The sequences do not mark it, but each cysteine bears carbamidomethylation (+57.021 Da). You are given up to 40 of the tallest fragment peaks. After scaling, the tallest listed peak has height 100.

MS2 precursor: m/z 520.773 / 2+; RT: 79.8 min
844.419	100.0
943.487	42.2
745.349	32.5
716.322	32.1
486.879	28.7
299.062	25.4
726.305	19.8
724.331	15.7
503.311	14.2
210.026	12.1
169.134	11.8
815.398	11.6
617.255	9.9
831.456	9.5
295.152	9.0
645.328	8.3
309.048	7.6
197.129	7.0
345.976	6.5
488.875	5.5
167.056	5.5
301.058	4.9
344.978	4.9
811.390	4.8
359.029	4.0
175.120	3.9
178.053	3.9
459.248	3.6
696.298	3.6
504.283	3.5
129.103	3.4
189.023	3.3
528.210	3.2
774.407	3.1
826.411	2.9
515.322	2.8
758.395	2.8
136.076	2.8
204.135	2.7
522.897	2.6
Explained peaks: y2 +GK = 204.14 | y7 = 745.35 | y8 +V = 844.42 | y9 +V = 943.49 | b2 +PV = 197.13 | b7 = 724.33 | y1-H2O = 129.10 | y8-H2O = 826.41 | a2 = 169.13
Plausible peptides:
1) PVVSFGDIGK + a sodium ion in place of a proton (+21.982 Da) (site open), probable
Species: Chlamydomonas reinhardtii; Observed mass: 1039.531 Da

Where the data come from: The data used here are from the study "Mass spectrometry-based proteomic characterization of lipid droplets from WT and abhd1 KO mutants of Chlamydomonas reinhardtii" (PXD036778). Sample source (organism): Chlamydomonas reinhardtii. The sample: material: isolated lipid droplets; treatment: nitrogen starvation; genotype: abhd1-2 knockout. Digest: trypsin. Analysis was carried out on Q Exactive HF.